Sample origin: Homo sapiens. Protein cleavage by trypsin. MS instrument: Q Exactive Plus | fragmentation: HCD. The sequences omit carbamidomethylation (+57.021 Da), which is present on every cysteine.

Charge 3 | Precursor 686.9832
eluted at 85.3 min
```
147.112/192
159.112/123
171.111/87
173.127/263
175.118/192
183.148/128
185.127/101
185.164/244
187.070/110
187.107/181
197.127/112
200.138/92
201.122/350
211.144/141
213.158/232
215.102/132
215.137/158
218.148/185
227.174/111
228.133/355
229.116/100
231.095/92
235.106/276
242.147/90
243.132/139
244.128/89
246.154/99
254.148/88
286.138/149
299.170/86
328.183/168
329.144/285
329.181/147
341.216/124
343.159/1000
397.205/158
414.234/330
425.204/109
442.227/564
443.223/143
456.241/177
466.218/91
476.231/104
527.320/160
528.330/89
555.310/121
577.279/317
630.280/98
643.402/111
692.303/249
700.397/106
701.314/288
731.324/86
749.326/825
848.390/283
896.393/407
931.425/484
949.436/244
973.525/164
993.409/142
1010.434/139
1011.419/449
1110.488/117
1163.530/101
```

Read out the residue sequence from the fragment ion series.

The 3+ precursor at m/z 686.9832 corresponds to a neutral mass of 2057.928 Da.

Stepping through the y ions from the C-terminus, beginning from water plus a proton (19.018):
y1 147.112: +128.094 = K
y2 218.148: +71.036 = A
y4 476.231: +258.083 = perhaps E + E
y5 577.279: +101.048 = T
y6 692.303: +115.024 = D
y7 749.326: +57.023 = G
y8 896.393: +147.067 = F
y9 1011.419: +115.026 = perhaps D
y10 1110.488: +99.069 = V
MH+ minus the last y ion: 948.45 = a gap of unknown composition

b ions, from the N-terminus, starting at a proton (1.007):
b? 630.280: +629.273 = a gap of unknown composition
b? 701.314: +71.034 = A
b? 848.390: +147.076 = F
b? 949.436: +101.046 = T
b? 1163.530: +214.094 = possibly D + V

These singly charged ions give only part of the sequence: <629.273>AFTV<115.026>FGDT<258.083>AK.

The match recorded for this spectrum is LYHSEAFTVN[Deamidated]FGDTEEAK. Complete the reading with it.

LYHSE accounts for the 629.273 gap (calc. 629.281).
N[Deamidated] accounts for the 115.026 gap (calc. 115.027).
EE accounts for the 258.083 gap (calc. 258.085).
Its calculated mass is 2057.922 Da, and the precursor gives 2057.928.

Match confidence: confident, 98%
Peak assignments: 147.112 [y1], 200.138 [y2-18], 201.122 [y2-17], 218.148 [y2], 329.181 [y3-18], 466.218 [b8-18(2+)], 476.231 [y4], 577.279 [y5], 630.280 [b5], 692.303 [y6], 701.314 [b6], 749.326 [y7], 848.390 [b7], 896.393 [y8], 931.425 [b8-18], 949.436 [b8], 993.409 [y9-18], 1011.419 [y9], 1110.488 [y10], 1163.530 [b10]